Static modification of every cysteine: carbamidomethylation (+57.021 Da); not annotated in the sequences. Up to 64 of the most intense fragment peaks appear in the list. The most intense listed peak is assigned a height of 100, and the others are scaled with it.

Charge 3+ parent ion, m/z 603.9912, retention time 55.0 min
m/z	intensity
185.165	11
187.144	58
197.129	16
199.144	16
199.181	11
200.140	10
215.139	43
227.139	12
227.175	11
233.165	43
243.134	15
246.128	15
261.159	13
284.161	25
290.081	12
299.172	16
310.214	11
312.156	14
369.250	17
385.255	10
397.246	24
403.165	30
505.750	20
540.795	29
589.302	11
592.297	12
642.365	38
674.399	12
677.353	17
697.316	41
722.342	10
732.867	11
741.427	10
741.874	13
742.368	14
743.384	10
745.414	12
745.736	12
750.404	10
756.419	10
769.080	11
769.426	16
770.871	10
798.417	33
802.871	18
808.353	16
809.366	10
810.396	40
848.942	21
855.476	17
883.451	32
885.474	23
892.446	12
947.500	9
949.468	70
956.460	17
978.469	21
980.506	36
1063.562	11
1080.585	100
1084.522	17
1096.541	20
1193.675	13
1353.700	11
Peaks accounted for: 642.365 = y5 | 741.427 = y6 | 855.476 = y7 | 1080.585 = y9 | 540.795 = y9(2+) | 1193.675 = y10 | 1353.700 = y11 | 677.353 = y11(2+) | 741.874 = y12(2+) | 798.417 = y13(2+) | 848.942 = y14(2+) | 215.139 = b2 | 1063.562 = y9-NH3 | 732.867 = y12-H2O(2+) | 197.129 = b2-H2O | 310.214 = b3-H2O | 187.144 = a2 | 403.165 = int. LEC
Proposed peptide: ITLECLPQNVGFYKK
Est. probability: 99%
Mods: only the fixed ones; Calculated monoisotopic mass: 1808.9495 Da; Error: +1.3 ppm; Matched intensity: 37%; Bonds covered: 9 of 14; Protein's organism: Homo sapiens; Order not shown by the fragments: P7-Q8, G11-K15

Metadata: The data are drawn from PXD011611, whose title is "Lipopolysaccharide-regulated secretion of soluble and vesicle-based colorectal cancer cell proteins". Taxonomy: Homo sapiens. Conditions of this sample: health: colorectal cancer. Digestion enzyme: trypsin. Spectra were recorded on Q Exactive using HCD fragmentation.